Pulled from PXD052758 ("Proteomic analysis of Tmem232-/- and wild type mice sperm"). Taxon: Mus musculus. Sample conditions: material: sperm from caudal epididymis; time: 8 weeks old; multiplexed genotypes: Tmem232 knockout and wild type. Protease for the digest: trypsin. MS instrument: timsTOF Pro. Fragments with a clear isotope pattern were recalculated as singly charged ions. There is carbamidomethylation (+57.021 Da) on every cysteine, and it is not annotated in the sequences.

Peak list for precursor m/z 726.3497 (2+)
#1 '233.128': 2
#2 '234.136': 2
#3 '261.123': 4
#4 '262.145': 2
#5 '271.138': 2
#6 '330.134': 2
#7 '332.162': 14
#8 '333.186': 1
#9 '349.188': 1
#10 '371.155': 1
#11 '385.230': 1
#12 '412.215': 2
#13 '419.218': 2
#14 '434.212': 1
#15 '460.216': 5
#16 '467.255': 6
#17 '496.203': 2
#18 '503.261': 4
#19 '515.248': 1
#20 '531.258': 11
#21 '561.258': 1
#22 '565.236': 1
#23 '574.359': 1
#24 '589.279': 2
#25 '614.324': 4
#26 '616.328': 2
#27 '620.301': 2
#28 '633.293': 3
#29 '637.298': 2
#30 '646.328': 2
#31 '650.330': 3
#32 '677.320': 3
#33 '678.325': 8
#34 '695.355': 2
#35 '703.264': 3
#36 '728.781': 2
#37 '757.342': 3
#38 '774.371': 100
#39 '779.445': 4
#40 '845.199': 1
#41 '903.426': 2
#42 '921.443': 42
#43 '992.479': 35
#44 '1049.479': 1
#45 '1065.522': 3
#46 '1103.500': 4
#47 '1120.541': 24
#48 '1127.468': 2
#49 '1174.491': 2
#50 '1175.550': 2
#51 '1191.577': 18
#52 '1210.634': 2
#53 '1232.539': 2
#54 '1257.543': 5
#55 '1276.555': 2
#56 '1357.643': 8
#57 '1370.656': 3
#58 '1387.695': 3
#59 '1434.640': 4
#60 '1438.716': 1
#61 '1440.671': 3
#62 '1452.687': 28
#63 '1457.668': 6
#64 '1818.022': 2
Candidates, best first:
1) M[Oxidation]LAQAFPGSEAASR, 0.99
Monoisotopic mass: 1450.6875 Da; Precursor mass error: -1.8 ppm; Share of listed intensity explained: 70%; Bonds covered: 8 of 13; Observed mass: 1450.685 Da; Residues whose order the peaks leave open: M1-L2, S9-A11, A12-R14
Peak identities:
* 774.371 = y8
* 921.443 = y9
* 992.479 = y10
* 1120.541 = y11
* 1191.577 = y12
* 332.162 = b3
* 531.258 = b5
* 678.325 = b6
* 460.216 = b4
* 614.324 = b6-CH4SO
* 1103.500 = y11-NH3
* 261.123 = b2
* 503.261 = a5
* 677.320 = y7
* 650.330 = a6
* 757.342 = y8-NH3
* 903.426 = y9-H2O
* 271.138 = internal AQA
* 233.128 = a2
* 620.301 = y6
* 371.155 = internal PGSE
* 333.186 = y3
* 515.248 = y5-H2O